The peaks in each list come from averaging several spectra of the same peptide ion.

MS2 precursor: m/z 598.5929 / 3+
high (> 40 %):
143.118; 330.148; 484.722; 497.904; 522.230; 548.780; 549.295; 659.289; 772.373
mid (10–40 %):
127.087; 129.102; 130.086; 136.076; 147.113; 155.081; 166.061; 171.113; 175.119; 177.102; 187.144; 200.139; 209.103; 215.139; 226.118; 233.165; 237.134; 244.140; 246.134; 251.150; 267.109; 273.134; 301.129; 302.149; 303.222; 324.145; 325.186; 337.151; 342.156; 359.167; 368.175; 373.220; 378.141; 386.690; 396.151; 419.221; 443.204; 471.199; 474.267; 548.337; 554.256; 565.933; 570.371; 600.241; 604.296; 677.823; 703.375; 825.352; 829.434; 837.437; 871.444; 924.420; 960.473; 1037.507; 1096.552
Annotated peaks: y1 = 175.119 | b3 = 342.156 | b4 = 471.199 | b5 = 600.241 | b7 = 825.352 | b8 = 924.420 | b9 = 1037.507 | y2-H2O = 244.140 | y3-H2O = 359.167 | y4-H2O = 522.230 | b3-H2O = 324.145 | a2 = 177.102 | a4 = 443.204 | prec-H3PO4^3 = 565.933 | int PQV = 325.186 | int HEE-H2O = 378.141 | int HEE = 396.151 | imm Y = 136.076
Top hit: GFHEEPQVLH[Phospho]YDSR
Confidence: 0.99
Mods: phosphorylation on H10 | Theoretical neutral mass: 1792.7570 Da | Share of listed intensity explained: 28%

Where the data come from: Species of origin: Escherichia coli. Fragmentation mode: HCD.